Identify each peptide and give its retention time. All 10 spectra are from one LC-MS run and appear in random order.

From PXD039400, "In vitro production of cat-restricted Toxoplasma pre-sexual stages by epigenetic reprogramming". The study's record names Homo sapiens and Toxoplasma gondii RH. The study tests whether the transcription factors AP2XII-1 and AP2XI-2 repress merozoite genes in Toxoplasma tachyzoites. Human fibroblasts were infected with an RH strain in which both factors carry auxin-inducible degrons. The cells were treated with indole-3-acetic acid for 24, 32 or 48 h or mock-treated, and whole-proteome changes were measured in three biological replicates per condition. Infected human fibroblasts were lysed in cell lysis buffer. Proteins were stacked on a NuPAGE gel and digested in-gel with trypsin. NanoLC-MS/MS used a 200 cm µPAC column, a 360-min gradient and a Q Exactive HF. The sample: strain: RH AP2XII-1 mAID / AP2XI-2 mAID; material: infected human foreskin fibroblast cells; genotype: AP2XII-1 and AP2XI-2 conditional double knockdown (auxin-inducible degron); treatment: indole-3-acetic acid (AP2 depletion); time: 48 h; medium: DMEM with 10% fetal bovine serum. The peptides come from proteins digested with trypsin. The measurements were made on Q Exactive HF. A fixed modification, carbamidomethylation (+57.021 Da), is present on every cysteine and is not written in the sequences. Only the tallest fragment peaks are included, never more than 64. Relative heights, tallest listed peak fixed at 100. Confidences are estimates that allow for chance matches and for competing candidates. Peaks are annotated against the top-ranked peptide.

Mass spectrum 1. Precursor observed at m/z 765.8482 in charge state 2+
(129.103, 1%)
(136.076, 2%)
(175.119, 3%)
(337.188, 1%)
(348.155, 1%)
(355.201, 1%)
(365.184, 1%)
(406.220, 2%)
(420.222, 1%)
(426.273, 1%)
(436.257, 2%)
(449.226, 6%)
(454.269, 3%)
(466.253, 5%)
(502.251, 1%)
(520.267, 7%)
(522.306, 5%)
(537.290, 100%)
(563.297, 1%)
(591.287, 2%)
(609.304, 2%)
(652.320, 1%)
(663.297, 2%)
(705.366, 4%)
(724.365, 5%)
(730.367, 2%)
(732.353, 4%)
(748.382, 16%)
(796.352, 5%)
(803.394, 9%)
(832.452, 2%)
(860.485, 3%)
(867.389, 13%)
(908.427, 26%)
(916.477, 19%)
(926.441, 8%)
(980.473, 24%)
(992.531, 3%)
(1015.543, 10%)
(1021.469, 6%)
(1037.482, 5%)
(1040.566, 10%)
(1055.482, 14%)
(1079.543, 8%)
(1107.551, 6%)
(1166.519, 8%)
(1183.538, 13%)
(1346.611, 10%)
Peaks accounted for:
ion	m/z
y1 +R	175.119
y4 +YLA	522.306
y6 +SD	724.365
y7 +W[Oxidation]	926.441
y8 +E	1055.482
y9 +Q	1183.538
y10 +Y	1346.611
b3 +SPY	348.155
y7-H2O	908.427
y8-H2O	1037.482
y9-NH3	1166.519
imm(Y)	136.076
Possible peptides:
  SPYQEW[Oxidation]SDYLAR	high, 90%
Retention time: 83.3 min

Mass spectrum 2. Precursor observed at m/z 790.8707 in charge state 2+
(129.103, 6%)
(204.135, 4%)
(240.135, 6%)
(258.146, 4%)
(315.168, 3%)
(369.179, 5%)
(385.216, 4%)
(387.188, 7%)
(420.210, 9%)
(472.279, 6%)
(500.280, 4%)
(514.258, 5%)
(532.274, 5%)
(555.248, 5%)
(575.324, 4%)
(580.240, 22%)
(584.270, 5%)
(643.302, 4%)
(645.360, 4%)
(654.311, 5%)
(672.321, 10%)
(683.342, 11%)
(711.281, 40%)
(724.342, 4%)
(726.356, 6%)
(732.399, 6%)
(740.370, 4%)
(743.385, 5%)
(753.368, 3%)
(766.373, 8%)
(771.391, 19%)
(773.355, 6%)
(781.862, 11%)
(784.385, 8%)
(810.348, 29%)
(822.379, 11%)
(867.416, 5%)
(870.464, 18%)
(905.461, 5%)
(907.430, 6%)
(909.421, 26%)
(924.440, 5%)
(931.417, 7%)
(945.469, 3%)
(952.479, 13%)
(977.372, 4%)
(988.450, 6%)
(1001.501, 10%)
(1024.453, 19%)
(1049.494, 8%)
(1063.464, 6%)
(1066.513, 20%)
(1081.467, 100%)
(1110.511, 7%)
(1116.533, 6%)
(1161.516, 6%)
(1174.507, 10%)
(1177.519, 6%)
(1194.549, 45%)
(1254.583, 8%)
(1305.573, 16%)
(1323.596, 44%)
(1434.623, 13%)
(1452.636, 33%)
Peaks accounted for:
ion	m/z
y2 +GK	204.135
y4 +SE	420.210
y5 +C	580.240
y6 +M	711.281
y7 +V	810.348
y8 +V	909.421
y9 +D	1024.453
y10 +G	1081.467
y11 +I	1194.549
y12 +E	1323.596
y13 +E	1452.636
b2 +KE	258.146
b3 +E	387.188
b6 +IGD	672.321
b7 +V	771.391
b8 +V	870.464
b9 +M	1001.501
b13	1434.623
y1-H2O	129.103
y3-H2O	315.168
y10-H2O	1063.464
y11-NH3	1177.519
y12-H2O	1305.573
b2-H2O	240.135
b3-H2O	369.179
b6-H2O	654.311
parent-H2O 2+	781.862
Possible peptides:
  KEEIGDVVMCSEGK	very high, 99%
Retention time: 59.5 min

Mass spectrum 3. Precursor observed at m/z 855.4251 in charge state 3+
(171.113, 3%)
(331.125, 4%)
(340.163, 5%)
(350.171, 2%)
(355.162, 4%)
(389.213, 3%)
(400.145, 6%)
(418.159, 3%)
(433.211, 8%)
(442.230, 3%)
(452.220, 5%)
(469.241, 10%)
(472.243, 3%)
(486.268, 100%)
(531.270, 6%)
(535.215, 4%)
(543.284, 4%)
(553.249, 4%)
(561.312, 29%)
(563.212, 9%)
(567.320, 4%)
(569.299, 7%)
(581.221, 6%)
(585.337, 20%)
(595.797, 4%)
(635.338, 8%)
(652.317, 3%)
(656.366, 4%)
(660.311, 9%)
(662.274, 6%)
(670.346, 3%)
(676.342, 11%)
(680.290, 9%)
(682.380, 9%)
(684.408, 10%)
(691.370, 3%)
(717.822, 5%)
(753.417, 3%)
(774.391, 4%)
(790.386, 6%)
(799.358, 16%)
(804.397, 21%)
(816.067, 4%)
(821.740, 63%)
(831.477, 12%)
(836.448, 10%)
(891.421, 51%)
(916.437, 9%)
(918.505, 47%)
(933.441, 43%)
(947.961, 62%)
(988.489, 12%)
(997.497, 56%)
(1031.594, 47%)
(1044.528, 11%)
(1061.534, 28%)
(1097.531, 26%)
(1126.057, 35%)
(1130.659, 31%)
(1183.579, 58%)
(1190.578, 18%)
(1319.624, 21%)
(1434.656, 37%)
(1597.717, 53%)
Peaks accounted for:
ion	m/z
y4	433.211
y5 +K	561.312
y6 +D	676.342
y7 +Q	804.397
y8 +E	933.441
y9 +K	1061.534
y9 2+	531.270
y10 +E	1190.578
y10 2+	595.797
y11 +E	1319.624
y11 2+	660.311
y12 +D	1434.656
y12 2+	717.822
y13 +Y	1597.717
y13 2+	799.358
y15 2+ +AL	891.421
y16 2+ +I	947.961
y17 2+ +V	997.497
y20 2+ +GSI	1126.057
y21 2+ +N[Deamidated]	1183.579
y22 3+ +P	821.740
b7	670.346
y17-H2O 2+	988.489
b9-H2O	836.448
a2	171.113
Possible peptides:
  TPN[Deamidated]GSIVIALYDEEKEQDKGNSR	very high, 98%
Retention time: 159.8 min

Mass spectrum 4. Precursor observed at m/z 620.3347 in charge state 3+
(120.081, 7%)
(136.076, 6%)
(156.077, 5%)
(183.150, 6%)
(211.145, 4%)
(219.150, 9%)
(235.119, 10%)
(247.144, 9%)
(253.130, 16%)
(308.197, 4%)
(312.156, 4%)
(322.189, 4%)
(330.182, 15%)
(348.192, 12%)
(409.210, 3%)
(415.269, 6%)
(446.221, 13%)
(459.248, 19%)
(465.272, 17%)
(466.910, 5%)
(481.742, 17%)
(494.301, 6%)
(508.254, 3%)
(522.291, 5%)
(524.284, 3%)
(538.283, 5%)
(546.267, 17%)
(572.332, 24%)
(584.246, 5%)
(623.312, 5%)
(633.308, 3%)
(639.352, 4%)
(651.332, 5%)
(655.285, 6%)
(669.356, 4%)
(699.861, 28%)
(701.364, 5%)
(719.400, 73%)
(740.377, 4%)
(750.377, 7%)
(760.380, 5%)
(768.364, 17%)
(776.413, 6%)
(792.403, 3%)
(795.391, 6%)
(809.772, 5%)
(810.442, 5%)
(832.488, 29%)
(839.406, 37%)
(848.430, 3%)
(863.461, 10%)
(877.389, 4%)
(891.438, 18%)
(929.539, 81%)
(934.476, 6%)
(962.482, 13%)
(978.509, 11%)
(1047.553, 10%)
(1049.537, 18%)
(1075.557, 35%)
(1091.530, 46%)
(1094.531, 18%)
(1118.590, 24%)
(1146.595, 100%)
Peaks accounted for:
ion	m/z
y1 +H	156.077
y2 +P	253.130
y6	623.312
y7 +H	760.380
y10 +PYA	1091.530
y10 2+	546.267
y12 2+ +PL	651.332
y13 2+ +P	699.861
b2 +VF	247.144
b3 +T	348.192
y2-H2O	235.119
b3-H2O	330.182
a2	219.150
int LPP	308.197
int PYAHD	584.246
int PPLPYA	639.352
int PYAHDA	655.285
imm(F)	120.081
imm(Y)	136.076
Possible peptides:
  VFTLPPLPYAHDALAPH	very high, 99%
Retention time: 217.9 min

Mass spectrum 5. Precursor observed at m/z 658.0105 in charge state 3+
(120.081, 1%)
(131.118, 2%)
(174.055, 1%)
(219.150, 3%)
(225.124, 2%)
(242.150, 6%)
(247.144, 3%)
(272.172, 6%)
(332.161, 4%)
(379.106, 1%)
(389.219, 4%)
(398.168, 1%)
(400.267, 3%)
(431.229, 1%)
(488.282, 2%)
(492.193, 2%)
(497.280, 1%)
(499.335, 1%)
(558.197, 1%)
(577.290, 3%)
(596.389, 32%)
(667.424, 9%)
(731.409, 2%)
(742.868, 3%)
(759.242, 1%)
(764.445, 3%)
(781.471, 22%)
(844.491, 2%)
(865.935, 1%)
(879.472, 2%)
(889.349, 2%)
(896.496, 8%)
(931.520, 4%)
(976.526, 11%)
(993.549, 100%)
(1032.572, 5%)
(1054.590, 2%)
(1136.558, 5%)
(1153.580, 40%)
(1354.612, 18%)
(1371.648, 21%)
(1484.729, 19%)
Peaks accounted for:
ion	m/z
y2 +PR	272.172
y3 +K	400.267
y4 +V	499.335
y5 +P	596.389
y6 +A	667.424
y7 +N	781.471
y8 +D	896.496
y9 +P	993.549
y9 2+	497.280
y10 +C	1153.580
y10 2+	577.290
y11 +W[Dioxidation]	1371.648
y12 +L	1484.729
y12 2+	742.868
y14 2+ +FV	865.935
b2 +IQ	242.150
b3 +F	389.219
b4 +V	488.282
y7-NH3	764.445
y8-NH3	879.472
y9-NH3	976.526
y10-NH3	1136.558
y11-NH3	1354.612
b2-NH3	225.124
int FV-CO	219.150
int FV	247.144
int LW[Dioxidation]	332.161
int W[Dioxidation]C	379.106
int PDNA	398.168
int VLW[Dioxidation]	431.229
int LW[Dioxidation]C	492.193
imm(F)	120.081
Possible peptides:
  IQFVLW[Dioxidation]CPDNAPVKPR	high, 90%
Retention time: 163.9 min

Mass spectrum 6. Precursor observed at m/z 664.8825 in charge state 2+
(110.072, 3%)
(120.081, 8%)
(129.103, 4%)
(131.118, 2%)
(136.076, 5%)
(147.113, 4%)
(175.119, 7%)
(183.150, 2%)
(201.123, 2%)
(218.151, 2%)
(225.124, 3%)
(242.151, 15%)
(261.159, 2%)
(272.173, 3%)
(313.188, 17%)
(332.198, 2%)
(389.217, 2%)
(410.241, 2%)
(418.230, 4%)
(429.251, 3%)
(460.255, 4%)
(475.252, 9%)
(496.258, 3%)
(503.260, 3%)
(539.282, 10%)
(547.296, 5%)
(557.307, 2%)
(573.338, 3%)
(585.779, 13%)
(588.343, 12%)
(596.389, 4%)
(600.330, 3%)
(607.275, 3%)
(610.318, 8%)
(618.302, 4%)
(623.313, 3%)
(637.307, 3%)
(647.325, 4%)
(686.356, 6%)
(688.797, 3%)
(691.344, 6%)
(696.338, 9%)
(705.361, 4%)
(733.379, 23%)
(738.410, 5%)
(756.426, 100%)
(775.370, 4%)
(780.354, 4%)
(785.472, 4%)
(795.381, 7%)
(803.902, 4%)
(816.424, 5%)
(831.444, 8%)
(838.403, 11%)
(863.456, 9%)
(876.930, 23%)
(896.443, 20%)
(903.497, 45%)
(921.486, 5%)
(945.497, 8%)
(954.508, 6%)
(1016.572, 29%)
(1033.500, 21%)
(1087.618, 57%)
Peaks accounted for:
ion	m/z
y1 +K	147.113
y2 +A	218.151
y4 +AE	418.230
y5 +G	475.252
y6 +L	588.343
y8 +PA	756.426
y9 +F	903.497
y10 +L	1016.572
y11 +A	1087.618
b2 +IQ	242.151
b3 +A	313.188
b5 +LF	573.338
y1-H2O	129.103
y2-NH3	201.123
y8-H2O	738.410
b2-NH3	225.124
int LF	261.159
int ALF	332.198
int PALGA	410.241
int ALFP	429.251
int QALF	460.255
int PALGAE	539.282
imm(F)	120.081
Possible peptides:
  IQALFPALGAEAK	very high, 99%
Retention time: 163.8 min

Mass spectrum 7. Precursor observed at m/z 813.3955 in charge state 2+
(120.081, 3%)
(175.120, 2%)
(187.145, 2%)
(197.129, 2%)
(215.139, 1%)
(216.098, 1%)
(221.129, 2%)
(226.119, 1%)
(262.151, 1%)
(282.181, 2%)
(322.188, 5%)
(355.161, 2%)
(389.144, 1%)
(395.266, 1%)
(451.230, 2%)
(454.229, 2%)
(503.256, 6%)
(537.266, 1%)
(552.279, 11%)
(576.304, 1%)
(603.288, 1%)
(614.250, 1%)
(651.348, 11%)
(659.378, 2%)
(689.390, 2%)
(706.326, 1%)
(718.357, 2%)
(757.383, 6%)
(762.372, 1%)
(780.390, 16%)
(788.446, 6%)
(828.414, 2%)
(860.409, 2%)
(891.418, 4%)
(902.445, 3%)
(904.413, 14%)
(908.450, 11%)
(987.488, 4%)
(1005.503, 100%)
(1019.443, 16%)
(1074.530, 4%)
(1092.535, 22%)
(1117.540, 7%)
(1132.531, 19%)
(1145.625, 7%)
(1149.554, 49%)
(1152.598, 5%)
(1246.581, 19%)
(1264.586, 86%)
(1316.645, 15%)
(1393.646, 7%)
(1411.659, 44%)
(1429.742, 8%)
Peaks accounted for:
ion	m/z
y1 +R	175.120
y2 +F	322.188
y3 +E	451.230
y4 +T	552.279
y5 +V	651.348
y6 +E	780.390
y7 +Q	908.450
y8 +P	1005.503
y8 2+	503.256
y9 +S	1092.535
y10 +G	1149.554
y11 +N[Deamidated]	1264.586
y12 +F	1411.659
y12 2+	706.326
b2 +LT	215.139
y7-NH3	891.418
y8-H2O	987.488
y10-NH3	1132.531
y11-H2O	1246.581
y12-H2O	1393.646
b2-H2O	197.129
a2	187.145
int PQ	226.119
int PQE	355.161
int PQEV	454.229
imm(F)	120.081
Possible peptides:
  LTFN[Deamidated]GSPQEVTEFR	very high, 99%
Retention time: 118.2 min

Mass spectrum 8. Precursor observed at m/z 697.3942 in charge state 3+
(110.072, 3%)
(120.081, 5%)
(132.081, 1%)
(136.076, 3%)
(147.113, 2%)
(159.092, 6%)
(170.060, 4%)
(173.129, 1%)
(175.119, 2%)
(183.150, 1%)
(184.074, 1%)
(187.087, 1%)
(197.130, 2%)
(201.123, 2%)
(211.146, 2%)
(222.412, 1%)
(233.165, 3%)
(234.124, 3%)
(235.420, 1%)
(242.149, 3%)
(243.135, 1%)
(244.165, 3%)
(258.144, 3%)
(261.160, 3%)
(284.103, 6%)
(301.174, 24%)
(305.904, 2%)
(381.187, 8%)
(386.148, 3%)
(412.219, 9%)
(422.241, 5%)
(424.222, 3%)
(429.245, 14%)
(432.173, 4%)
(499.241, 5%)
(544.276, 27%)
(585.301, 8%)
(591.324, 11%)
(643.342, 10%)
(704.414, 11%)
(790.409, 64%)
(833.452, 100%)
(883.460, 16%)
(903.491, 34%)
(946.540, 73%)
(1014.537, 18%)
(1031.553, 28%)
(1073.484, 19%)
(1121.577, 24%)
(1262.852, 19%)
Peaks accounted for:
ion	m/z
y1 +K	147.113
y2 +P	244.165
y4 +QG	429.245
y5 +N[Deamidated]	544.276
y6 +V	643.342
y7 +F	790.409
y8 +I	903.491
y9 +Q	1031.553
b4	381.187
b6 +PL	591.324
b7 +I	704.414
b8 +E	833.452
b9 +L	946.540
y4-NH3	412.219
int IF-CO	233.165
int LQ	242.149
int IE	243.135
int IF	261.160
imm(H)	110.072
imm(F)	120.081
Possible peptides:
  TAHAPLIELLQIFVN[Deamidated]QGPK	very high, 99%
Retention time: 371.8 min

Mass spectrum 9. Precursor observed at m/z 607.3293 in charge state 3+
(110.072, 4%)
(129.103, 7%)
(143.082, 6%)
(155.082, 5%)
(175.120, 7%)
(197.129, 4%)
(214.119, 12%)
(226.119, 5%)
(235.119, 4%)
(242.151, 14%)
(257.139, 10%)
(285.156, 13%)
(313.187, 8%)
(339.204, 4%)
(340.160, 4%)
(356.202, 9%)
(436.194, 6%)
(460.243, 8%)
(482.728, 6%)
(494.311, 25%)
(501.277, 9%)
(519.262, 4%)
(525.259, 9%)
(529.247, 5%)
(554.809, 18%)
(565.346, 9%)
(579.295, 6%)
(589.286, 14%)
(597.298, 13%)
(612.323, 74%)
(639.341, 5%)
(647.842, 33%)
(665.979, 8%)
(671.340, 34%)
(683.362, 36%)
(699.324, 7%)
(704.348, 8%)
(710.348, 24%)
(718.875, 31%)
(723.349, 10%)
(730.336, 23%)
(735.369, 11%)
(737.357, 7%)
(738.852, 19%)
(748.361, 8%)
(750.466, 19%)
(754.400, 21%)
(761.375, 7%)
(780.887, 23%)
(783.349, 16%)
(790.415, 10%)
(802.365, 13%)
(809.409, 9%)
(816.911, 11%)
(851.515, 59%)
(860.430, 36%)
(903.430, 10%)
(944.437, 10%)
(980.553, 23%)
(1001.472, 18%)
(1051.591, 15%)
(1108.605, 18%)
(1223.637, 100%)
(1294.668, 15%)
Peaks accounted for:
ion	m/z
y4	494.311
y5 +A	565.346
y7 +GK	750.466
y8 +T	851.515
y9 +E	980.553
y10 +A	1051.591
y11 +G	1108.605
y11 2+	554.809
y12 +N[Deamidated]	1223.637
y12 2+	612.323
y13 +A	1294.668
y13 2+	647.842
y14 2+ +A	683.362
y15 2+ +A	718.875
y16 2+ +A	754.400
b2 +AA	143.082
b3 +V	242.151
b4 +A	313.187
b18 2+	780.887
y1-H2O	129.103
int AAA	214.119
int PH	235.119
int AAAA	285.156
imm(H)	110.072
Possible peptides:
  AAVAAAAAN[Deamidated]GAETGKAPHLK	very high, 99%
Retention time: 48.5 min

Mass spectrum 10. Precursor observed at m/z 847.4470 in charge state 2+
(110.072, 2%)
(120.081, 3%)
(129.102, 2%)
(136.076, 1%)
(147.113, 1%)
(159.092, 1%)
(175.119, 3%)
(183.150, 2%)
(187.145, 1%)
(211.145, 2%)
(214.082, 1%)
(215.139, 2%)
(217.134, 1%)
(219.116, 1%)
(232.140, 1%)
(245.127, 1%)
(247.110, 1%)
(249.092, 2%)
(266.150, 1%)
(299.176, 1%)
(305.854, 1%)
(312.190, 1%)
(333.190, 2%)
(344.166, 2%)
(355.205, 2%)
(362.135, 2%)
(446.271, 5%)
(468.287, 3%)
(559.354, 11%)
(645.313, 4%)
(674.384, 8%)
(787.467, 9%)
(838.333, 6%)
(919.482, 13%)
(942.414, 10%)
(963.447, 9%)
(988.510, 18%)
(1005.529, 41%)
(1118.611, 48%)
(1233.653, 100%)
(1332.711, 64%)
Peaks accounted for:
ion	m/z
y1 +R	175.119
y2 +G	232.140
y3 +T	333.190
y4 +L	446.271
y5 +L	559.354
y6 +D	674.384
y7 +L	787.467
y8 +W[Dioxidation]	1005.529
y9 +L	1118.611
y10 +D	1233.653
y11 +V	1332.711
b2 +LT	215.139
y8-NH3	988.510
b3-H2O	344.166
a2	187.145
int M[Oxidation]V-CO	219.116
int M[Oxidation]V	247.110
int TM[Oxidation]	249.092
int M[Oxidation]VD	362.135
imm(W)	159.092
Possible peptides:
  LTM[Oxidation]VDLW[Dioxidation]LDLLTGR	high, 90%
Retention time: 324.8 min